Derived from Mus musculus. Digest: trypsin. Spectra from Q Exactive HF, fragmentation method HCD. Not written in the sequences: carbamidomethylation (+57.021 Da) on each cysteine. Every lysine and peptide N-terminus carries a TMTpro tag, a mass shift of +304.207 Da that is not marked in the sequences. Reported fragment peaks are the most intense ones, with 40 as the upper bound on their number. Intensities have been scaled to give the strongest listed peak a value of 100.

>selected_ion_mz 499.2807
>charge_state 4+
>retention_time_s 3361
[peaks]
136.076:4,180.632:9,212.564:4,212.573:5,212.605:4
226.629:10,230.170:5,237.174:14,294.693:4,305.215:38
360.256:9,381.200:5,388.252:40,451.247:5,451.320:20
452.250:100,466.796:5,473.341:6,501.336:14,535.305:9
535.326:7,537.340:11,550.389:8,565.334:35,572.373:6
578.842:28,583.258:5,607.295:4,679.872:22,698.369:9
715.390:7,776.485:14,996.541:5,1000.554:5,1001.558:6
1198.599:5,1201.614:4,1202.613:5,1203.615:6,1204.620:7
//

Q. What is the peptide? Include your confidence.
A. M[Oxidation]IASDSHRPEVK, probability 99%

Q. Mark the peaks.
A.
305.215,intact tag
381.200,int SHR
451.320,y1
452.250,b1
466.796,y5²⁺
501.336,b2-CH4SO
535.326,y6²⁺
537.340,a2
550.389,y2
565.334,b2
572.373,b3-CH4SO
578.842,y7²⁺
679.872,y9²⁺
715.390,y10²⁺
776.485,y4

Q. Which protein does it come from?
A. Bcl-2-associated transcription factor 1 (Bclaf1, Q8K019), residues 535 to 546.

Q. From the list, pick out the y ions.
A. y1, y2, y4, y5, y6, y7, y9 and y10.